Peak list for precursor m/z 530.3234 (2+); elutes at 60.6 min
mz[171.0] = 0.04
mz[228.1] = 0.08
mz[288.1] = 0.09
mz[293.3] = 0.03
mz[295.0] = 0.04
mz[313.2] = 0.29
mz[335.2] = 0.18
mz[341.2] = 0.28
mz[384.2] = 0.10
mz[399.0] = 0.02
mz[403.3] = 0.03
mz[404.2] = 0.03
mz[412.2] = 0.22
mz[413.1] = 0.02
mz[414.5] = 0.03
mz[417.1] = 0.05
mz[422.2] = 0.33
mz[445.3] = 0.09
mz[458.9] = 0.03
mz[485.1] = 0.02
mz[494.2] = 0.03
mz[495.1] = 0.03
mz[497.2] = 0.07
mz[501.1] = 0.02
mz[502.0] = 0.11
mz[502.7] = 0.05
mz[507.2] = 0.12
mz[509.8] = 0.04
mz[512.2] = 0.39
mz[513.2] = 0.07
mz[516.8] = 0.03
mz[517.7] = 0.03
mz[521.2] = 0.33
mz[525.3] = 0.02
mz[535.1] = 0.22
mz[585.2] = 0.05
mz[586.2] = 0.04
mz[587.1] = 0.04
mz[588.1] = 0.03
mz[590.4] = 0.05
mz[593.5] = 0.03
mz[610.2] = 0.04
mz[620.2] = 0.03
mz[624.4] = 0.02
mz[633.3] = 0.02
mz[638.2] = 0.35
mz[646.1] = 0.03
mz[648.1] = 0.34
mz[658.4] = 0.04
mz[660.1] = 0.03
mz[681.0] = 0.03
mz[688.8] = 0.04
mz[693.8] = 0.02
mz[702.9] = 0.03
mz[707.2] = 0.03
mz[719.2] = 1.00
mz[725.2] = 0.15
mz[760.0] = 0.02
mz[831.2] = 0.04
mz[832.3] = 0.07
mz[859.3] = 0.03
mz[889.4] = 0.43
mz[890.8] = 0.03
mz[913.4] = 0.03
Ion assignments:
- y3 +TSK, 335.2
- y4 +S, 422.2
- y5 +I, 535.1
- y6 +I, 648.1
- y7 +A, 719.2
- y8 +I, 832.3
- y9 +G, 889.4
- y9++, 445.3
- y10++ +L, 502.0
- b2 +GL, 171.0
- b3 +G, 228.1
- b4 +I, 341.2
- b5 +A, 412.2
- b6 +I, 525.3
- b7 +I, 638.2
- b8 +S, 725.2
- b10 +TS, 913.4
- b6-H2O, 507.2
- b7-H2O, 620.2
- b8-H2O, 707.2
- a4, 313.2
- a5, 384.2
- precursor-H2O++, 521.2
- b5 iso1, 413.1
Call: GLGIAIISTSK, 0.99
Modifications: none | Intensity explained: 73% | Cleavages seen: 9 of 10 | Measured neutral mass: 1058.632 Da | Order not shown by the fragments: T9-S10

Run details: Protease for the digest: trypsin. Spectra from Orbitrap Fusion Lumos, fragmentation method CID. Fragment m/z values are accurate only to about 0.5.